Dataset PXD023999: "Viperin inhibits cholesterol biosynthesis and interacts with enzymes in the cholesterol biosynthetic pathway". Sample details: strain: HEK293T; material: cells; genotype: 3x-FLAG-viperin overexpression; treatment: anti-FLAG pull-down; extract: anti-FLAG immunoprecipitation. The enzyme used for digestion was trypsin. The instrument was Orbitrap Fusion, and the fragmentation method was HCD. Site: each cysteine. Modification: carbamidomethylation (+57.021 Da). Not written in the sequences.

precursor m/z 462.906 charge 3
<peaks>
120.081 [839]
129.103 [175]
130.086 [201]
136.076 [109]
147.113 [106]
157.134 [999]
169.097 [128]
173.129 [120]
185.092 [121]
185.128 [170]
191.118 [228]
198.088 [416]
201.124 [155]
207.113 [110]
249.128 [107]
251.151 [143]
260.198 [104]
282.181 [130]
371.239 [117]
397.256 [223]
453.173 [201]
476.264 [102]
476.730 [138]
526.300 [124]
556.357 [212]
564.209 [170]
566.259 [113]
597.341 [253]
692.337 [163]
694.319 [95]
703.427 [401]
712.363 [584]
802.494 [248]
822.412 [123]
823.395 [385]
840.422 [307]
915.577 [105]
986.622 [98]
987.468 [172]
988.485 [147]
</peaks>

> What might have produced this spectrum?
1. ALGSAFQDAEHLK: confident, 99%

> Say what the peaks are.
120.081: Imm-F; 129.103: y1-H2O; 130.086: y1-NH3; 147.113: y1; 157.134: a2; 185.128: b2; 251.151: int. HL; 260.198: y2; 397.256: y3; 453.173: int. DAEH; 526.300: y4; 597.341: y5; 712.363: y6; 822.412: y7-H2O; 823.395: y7-NH3; 840.422: y7

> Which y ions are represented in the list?
y1, y2, y3, y4, y5, y6 and y7.

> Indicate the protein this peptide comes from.
Tonsoku-like protein (TONSL, Q96HA7), residues 1180 to 1192.

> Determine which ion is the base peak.
The annotation at m/z 157.134 is a2, which stands for the first 2 residues (AL), charge 1+, minus CO.